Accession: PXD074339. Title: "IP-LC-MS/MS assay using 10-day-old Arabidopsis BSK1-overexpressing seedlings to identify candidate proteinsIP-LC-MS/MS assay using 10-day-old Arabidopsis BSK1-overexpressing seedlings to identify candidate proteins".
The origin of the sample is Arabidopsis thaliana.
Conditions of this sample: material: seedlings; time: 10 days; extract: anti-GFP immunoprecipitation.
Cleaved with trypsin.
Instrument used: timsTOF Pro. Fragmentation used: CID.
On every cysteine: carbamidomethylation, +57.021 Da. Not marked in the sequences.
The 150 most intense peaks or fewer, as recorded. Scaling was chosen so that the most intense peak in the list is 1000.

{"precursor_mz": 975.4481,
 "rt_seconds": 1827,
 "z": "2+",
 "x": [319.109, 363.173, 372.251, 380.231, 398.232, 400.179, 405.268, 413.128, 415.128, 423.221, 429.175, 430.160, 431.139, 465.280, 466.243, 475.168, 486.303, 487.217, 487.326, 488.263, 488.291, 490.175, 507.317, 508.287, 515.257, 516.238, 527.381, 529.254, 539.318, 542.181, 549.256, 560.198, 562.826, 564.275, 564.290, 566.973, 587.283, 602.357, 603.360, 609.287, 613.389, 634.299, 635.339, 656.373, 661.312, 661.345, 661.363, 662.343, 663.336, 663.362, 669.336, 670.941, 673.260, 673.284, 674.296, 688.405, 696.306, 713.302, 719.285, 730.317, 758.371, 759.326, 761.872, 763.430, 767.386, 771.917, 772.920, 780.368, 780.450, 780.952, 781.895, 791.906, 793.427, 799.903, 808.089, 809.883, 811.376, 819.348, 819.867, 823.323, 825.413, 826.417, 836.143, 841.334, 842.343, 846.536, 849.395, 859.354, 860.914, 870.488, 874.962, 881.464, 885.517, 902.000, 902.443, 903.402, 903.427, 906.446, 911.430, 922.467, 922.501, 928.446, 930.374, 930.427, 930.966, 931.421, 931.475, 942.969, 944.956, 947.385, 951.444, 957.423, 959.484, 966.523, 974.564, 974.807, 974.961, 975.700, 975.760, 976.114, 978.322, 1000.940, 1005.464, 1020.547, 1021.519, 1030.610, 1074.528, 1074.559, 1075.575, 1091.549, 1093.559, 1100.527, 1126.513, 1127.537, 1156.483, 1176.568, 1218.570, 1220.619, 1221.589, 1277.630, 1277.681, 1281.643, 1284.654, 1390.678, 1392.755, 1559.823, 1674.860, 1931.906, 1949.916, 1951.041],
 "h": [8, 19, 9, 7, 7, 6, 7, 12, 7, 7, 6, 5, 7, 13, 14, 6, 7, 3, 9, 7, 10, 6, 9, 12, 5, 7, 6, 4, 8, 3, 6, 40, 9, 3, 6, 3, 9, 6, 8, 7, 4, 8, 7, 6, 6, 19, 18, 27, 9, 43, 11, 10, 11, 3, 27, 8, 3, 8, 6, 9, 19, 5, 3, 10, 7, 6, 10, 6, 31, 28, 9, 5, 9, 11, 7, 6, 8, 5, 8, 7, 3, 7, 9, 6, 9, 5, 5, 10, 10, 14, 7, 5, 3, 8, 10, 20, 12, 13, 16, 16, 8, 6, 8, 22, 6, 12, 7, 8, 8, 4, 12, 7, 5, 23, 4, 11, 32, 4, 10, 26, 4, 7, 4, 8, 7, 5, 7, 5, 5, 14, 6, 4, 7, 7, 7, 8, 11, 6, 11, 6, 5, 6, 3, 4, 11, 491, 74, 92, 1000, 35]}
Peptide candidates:
#1 CDHFLGEAPVYPCKEK	likely
Precursor neutral mass: 1948.882 Da
Fragment ions:
* 413.128 = b3
* 542.181 = b4-H2O
* 560.198 = b4
* 564.290 = y4
* 661.345 = y5
* 673.284 = b5
* 730.317 = b6
* 841.334 = b7-H2O
* 859.354 = b7
* 906.446 = y7-NH3
* 930.374 = b8
* 1020.547 = y8
* 1074.528 = y9-NH3
* 1091.549 = y9
* 1126.513 = b10
* 1220.619 = y10
* 1277.630 = y11
* 1674.860 = y14
* 1949.916 = precursor